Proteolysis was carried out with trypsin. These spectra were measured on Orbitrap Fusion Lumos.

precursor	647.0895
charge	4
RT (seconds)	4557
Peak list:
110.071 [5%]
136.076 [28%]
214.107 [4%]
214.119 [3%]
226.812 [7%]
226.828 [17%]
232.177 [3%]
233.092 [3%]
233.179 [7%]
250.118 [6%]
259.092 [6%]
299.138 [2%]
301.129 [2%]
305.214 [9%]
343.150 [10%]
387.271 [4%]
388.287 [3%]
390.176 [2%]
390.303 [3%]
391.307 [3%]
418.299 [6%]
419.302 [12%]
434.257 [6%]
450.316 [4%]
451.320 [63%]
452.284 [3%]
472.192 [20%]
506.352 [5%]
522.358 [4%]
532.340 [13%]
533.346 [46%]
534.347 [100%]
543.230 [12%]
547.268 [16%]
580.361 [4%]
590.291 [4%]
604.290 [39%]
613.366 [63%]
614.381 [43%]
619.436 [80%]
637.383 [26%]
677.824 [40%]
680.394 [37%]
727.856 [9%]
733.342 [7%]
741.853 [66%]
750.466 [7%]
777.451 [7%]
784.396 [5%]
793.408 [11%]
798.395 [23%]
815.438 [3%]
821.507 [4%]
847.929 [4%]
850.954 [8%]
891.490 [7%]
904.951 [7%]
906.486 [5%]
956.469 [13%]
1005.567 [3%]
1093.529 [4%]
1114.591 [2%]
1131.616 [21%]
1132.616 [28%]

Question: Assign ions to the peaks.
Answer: 110.071 = immonium H | 136.076 = immonium Y | 305.214 = intact tag | 390.176 = int(NFQ) | 434.257 = b1 | 451.320 = y1 | 547.268 = b6(2+) | 604.290 = b7(2+) | 614.381 = y2 | 677.824 = b8(2+) | 733.342 = b9-NH3(2+) | 741.853 = b9(2+) | 777.451 = y3 | 793.408 = b4 | 798.395 = b10(2+) | 815.438 = y10(2+) | 847.929 = b11(2+) | 891.490 = y4 | 904.951 = b12(2+) | 956.469 = b5 | 1093.529 = b6

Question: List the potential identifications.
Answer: (+304.21)-EVMEYHNFQLVNYYK(+304.21) [high]